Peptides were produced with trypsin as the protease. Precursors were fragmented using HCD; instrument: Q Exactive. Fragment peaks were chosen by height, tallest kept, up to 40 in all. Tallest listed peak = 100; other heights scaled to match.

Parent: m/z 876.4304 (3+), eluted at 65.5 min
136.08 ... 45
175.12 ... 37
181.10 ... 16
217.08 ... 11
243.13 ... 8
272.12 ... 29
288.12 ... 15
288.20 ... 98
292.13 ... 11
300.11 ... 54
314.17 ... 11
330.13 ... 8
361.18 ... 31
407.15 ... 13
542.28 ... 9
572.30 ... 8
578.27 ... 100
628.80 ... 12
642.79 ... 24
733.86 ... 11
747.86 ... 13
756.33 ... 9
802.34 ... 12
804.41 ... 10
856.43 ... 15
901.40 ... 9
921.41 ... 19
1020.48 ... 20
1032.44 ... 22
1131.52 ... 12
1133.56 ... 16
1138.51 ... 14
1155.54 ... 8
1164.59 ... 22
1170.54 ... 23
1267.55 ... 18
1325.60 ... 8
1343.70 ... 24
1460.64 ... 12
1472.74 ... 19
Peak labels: immonium Y 136.08 | y1 175.12 | a2 272.12 | y2 288.20 | b2 300.11 | b10(2+) 578.27 | b11(2+) 642.79 | b13(2+) 747.86 | b6-17 756.33 | b14(2+) 804.41 | y7 921.41 | y8 1020.48 | y9 1133.56 | b10-17 1138.51 | b10 1155.54 | y20(2+) 1164.59 | b20(2+) 1170.54 | b11-17 1267.55 | y11 1343.70 | y12 1472.74
Best match: C[Pyro-carbamidomethyl]RPGYRPVADEPIIVTC[Carbamidomethyl]QEDLR (40%)
Precursor neutral mass: 2626.269 Da